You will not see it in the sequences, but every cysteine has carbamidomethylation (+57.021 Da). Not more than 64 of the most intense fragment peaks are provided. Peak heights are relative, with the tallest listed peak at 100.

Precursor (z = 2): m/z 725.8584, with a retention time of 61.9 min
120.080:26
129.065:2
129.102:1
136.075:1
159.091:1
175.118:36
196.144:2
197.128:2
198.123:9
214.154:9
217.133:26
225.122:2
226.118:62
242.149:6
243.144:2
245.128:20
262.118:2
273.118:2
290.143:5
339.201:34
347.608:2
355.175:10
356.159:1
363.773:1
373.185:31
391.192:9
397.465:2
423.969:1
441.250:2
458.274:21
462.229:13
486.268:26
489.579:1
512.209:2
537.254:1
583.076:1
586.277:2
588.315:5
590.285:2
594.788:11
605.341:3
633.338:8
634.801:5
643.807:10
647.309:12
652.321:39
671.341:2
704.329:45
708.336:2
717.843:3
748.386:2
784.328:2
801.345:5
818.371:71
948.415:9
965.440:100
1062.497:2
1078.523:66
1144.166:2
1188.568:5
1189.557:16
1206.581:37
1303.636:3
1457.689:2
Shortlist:
* FPQLFNGGQATDR (prob. 0.99)
Modified residues: none; Molecular formula: C64H95N19O20; Precursor error: +1.5 ppm; Matched intensity: 93%; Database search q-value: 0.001; Protein: Dolichyl-diphosphooligosaccharide--protein glycosyltransferase subunit STT3 (STT3, P39007); Residues: 637-649; Taxon: Saccharomyces cerevisiae; Termini: one end was not made by the enzyme
Annotated peaks: {"175.118": "y1", "290.143": "y2", "391.192": "y3", "462.229": "y4", "590.285": "y5", "647.309": "y6", "704.329": "y7", "818.371": "y8", "965.440": "y9", "1078.523": "y10", "1206.581": "y11", "1303.636": "y12", "652.321": "y12++", "245.128": "b2", "373.185": "b3", "486.268": "b4", "633.338": "b5", "273.118": "y2-NH3", "801.345": "y8-NH3", "948.415": "y9-NH3", "1188.568": "y11-H2O", "1189.557": "y11-NH3", "594.788": "y11-H2O++", "643.807": "y12-NH3++", "355.175": "b3-H2O", "356.159": "b3-NH3", "217.133": "a2", "458.274": "a4", "605.341": "a5", "198.123": "int. PQ-CO", "214.154": "int. QL-CO", "226.118": "int. PQ", "242.149": "int. QL", "262.118": "int. FN", "339.201": "int. PQL", "120.080": "F immonium"}

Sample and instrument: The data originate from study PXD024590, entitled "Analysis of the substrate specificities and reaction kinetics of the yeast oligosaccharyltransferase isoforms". Organism: Saccharomyces cerevisiae. Digest: trypsin. The fragmentation method was HCD, and the measurements were made on Q Exactive.